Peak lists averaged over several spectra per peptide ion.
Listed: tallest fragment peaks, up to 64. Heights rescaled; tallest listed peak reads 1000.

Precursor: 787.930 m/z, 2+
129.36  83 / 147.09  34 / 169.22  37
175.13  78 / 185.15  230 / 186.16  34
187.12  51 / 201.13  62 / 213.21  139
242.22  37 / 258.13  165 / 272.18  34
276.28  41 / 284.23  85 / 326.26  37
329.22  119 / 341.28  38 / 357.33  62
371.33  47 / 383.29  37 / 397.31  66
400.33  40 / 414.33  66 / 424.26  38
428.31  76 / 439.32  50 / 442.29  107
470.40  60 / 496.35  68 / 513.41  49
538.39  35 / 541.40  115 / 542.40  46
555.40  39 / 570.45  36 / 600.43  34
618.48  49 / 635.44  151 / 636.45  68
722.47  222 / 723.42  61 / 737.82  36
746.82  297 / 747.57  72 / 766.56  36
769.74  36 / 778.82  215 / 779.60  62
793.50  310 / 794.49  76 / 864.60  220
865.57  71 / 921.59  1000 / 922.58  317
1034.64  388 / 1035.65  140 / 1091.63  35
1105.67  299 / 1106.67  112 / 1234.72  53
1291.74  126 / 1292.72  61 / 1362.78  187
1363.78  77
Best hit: VIAGEALGAASPVYTR [secure, 99%]
Modifications: none | Elemental formula: C70H115N19O22 | Bond coverage: 14 of 15 | Residues whose order the peaks leave open: V1-I2
Interpreted peaks: {"y9": 921.59, "y10": 1034.64, "y9 M+1": 922.58, "y7": 793.50, "y11": 1105.67, "a2": 185.15, "y6": 722.47, "y8": 864.60, "precursor-H2O^2+": 778.82, "y14": 1362.78, "y5": 635.44, "y10 M+1": 1035.65, "b2": 213.21, "y13": 1291.74, "b6": 541.40, "y11 M+1": 1106.67, "a5": 442.29, "b3": 284.23, "y1": 175.13, "y14 M+1": 1363.78, "y7 M+1": 794.49, "y8 M+1": 865.57, "y13 M+1": 1292.72, "y6 M+1": 723.42, "b5": 470.40, "y12": 1234.72, "y3": 439.32, "a6": 513.41, "b6 M+1": 542.40, "y2": 276.28, "b4": 341.28, "y4": 538.39}

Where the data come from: This one is from Zea mays. Fragmentation = HCD. The fragment scans are low resolution (about ±0.5 m/z).